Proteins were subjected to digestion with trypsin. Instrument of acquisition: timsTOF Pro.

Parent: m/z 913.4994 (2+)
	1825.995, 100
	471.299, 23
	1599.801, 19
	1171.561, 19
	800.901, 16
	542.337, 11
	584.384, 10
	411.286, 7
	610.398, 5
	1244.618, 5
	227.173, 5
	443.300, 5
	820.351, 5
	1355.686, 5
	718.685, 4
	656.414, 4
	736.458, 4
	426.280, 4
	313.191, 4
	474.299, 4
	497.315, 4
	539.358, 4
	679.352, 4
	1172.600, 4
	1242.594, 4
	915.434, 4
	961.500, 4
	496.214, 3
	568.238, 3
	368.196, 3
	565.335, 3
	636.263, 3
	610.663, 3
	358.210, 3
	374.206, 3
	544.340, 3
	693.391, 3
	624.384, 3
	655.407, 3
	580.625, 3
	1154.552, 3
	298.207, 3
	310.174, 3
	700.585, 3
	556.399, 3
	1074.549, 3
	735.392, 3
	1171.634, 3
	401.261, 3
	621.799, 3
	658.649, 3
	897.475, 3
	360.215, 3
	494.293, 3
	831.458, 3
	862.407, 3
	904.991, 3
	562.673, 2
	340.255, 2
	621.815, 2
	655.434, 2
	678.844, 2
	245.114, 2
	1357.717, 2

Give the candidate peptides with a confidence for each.
LIMILAPDEHQAAIYK
Certainty: 99%

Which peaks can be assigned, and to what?
y2: 310.174
y4: 494.293
y5: 565.335
y6: 693.391
y10: 1171.561
y11: 1242.594
y11(2+): 621.815
y12: 1355.686
y14: 1599.801
b2: 227.173
b3: 358.210
b4: 471.299
b5: 584.384
b6: 655.434
y10-NH3: 1154.552
b11-NH3: 1244.618
a4: 443.300
precursor-NH3(2+): 904.991

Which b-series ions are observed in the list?
b2, b3, b4, b5 and b6.

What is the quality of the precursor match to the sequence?
Taking 913.4977 as the calculated m/z, the error equals +1.9 ppm.

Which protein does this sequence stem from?
Ketol-acid reductoisomerase (NADP(+)) (ilvC, B8GXW2), residues 76 to 91.

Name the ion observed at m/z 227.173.
The annotation at m/z 227.173 is b2, which stands for the first 2 residues (LI), charge 1+.